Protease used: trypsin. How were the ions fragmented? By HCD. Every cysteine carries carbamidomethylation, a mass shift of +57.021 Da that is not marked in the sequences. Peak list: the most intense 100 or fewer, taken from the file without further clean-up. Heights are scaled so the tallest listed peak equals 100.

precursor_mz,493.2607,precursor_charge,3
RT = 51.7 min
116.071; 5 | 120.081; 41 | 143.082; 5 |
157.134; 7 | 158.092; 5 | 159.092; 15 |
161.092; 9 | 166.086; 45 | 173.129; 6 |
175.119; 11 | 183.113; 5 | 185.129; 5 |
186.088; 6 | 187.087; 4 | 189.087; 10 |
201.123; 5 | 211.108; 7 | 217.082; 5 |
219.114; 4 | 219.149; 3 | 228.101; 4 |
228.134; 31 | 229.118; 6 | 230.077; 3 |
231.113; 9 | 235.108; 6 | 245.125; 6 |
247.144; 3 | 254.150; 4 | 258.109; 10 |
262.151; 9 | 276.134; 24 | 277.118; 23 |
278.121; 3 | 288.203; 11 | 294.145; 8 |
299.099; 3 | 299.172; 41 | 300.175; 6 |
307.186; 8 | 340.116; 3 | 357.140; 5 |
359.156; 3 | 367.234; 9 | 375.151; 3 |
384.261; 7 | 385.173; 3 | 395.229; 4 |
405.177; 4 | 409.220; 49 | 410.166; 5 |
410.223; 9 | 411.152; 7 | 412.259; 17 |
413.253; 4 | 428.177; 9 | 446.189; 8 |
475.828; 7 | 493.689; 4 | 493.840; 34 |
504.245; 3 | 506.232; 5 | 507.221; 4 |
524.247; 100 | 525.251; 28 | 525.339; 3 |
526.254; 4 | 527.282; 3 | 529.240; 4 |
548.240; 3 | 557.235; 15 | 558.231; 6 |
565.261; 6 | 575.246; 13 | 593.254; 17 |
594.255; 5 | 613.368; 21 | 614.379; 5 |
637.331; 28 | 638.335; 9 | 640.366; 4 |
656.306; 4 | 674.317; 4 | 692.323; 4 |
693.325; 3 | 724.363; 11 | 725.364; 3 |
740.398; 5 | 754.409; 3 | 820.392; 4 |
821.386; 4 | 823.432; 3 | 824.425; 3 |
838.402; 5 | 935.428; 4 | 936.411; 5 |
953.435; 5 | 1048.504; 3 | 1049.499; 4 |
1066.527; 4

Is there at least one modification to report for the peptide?
No modification to report.

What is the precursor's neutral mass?
M = (m/z − 1.00728) × 3 = 1476.760 Da.

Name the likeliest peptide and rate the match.
INAILDNSLDFSR
Confidence in the match: secure, 99%

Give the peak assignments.
120.081 [Imm-F] | 157.134 [int(AI-CO)] | 158.092 [y1-NH3] | 173.129 [int(SL-CO)] | 175.119 [y1] | 183.113 [int(SL-H2O)] | 185.129 [int(AI)] | 186.088 [int(NA)] | 201.123 [int(SL)] | 211.108 [b2-NH3] | 228.134 [b2] | 229.118 [int(LD)] | 230.077 [int(DN)] | 235.108 [int(FS)] | 245.125 [y2-NH3] | 262.151 [y2] | 299.172 [b3] | 300.175 [b3 isotope] | 384.261 [a4] | 395.229 [b4-NH3] | 409.220 [y3] | 410.223 [y3 isotope] | 412.259 [b4] | 506.232 [y4-H2O] | 507.221 [y4-NH3] | 524.247 [y4] | 525.251 [y4 isotope] | 525.339 [b5] | 526.254 [y4 2nd isotope] | 637.331 [y5] | 638.335 [y5 isotope] | 640.366 [b6] | 724.363 [y6] | 725.364 [y6 isotope] | 754.409 [b7] | 820.392 [y7-H2O] | 821.386 [y7-NH3] | 823.432 [b8-H2O] | 838.402 [y7] | 935.428 [y8-H2O] | 936.411 [y8-NH3] | 953.435 [y8] | 1048.504 [y9-H2O] | 1049.499 [y9-NH3]

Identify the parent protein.
Cytoplasmic polyadenylation element-binding protein 1 (CPEB1, Q9BZB8), residues 36 to 48.

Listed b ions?
b2, b3, b4, b5, b6 and b7.

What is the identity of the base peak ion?
Peak at m/z 524.247, assigned y4: the last 4 residues (DFSR), charge 1+.

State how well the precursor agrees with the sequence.
The error is +2.0 ppm, given a calculated m/z of 493.2597.